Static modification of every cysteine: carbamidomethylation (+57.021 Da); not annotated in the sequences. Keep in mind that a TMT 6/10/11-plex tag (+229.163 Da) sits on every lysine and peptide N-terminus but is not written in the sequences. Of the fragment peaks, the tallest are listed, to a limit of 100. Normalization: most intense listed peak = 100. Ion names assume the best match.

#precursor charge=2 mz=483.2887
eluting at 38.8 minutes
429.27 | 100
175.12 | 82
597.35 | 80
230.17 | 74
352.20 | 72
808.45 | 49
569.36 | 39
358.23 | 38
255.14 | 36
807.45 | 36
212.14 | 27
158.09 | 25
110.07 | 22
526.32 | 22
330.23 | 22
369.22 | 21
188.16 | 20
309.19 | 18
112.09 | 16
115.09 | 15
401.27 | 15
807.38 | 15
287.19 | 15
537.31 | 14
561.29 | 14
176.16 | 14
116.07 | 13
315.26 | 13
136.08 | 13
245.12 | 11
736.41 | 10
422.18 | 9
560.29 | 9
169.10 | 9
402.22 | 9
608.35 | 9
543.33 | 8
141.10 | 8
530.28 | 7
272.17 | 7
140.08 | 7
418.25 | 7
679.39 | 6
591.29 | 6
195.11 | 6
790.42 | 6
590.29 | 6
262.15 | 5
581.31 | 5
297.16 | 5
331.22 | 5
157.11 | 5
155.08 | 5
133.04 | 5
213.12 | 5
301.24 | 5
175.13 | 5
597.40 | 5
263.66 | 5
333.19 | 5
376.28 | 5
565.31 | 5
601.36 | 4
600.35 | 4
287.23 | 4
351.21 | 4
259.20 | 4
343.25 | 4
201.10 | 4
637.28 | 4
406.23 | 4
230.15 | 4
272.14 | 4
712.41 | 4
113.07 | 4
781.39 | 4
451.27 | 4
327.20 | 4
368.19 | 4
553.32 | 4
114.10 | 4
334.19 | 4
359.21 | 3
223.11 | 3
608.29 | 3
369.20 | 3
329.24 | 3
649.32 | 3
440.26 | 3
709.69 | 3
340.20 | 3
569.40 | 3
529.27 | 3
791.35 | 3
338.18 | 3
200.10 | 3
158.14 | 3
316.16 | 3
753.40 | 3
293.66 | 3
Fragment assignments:
y1 +R: 175.12
y2 +P: 272.17
y3 +P: 369.22
y4 +A: 440.26
y5 +P: 537.31
y6 +A: 608.35
y7 +A: 679.39
y7^2: 340.20
b1 +G: 287.19
b2 +A: 358.23
b3 +A: 429.27
b4 +P: 526.32
b5 +A: 597.35
y1-18: 157.11
y1-17: 158.09
y2-17: 255.14
y3-18: 351.21
y3-17: 352.20
a1: 259.20
a2: 330.23
a3: 401.27
a5: 569.36
int. AP-28: 141.10
int. AP: 169.10
int. PP: 195.11
immonium R-17: 112.09
whole tag: 230.17
Interpretation: GAAPAPPR
Confidence: confident
Elemental formula: C40[13C]4H73N12[15N]O11; Monoisotopic mass: 964.5657 Da; Error: -3.0 ppm; Intensity explained: 57%; Cleavages seen: 7 of 7

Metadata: The specimen is from Homo sapiens. Conditions of this sample: strain: KKU-100; material: biliary tract cancer cells; extract: whole proteome. The proteins had been digested by trypsin. What were the spectra measured on? Q Exactive.